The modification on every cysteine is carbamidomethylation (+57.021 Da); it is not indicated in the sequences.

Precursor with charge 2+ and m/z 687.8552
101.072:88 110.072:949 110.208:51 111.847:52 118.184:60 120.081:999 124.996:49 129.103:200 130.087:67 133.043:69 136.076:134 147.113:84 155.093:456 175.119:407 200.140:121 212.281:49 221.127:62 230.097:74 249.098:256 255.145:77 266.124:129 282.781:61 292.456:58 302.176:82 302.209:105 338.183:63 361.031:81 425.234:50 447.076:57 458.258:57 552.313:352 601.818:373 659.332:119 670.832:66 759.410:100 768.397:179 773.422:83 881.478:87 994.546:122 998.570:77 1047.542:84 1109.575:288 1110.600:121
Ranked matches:
1. HQDLITDTIYR 99%
Mods: none
Elemental formula: C60H95N17O20
Mass error: +1.4 ppm
Share of listed intensity explained: 43%
Neutral mass: 1373.696 Da
Annotation: {"101.072": "imm. Q", "110.072": "imm. H", "136.076": "imm. Y", "175.119": "y_1+", "249.098": "b_2-NH3+", "266.124": "b_2+", "338.183": "y_2+", "552.313": "y_4+", "768.397": "y_6+", "881.478": "y_7+", "994.546": "y_8+", "1109.575": "y_9+"}

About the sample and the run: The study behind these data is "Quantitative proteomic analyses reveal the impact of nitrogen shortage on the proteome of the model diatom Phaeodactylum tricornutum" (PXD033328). Sample species: Phaeodactylum tricornutum. Experimental condition: strain: Pt1 CCMP2561; material: cells; time: 7 days. Proteolysis was carried out with trypsin. Setup: Q Exactive HF, HCD.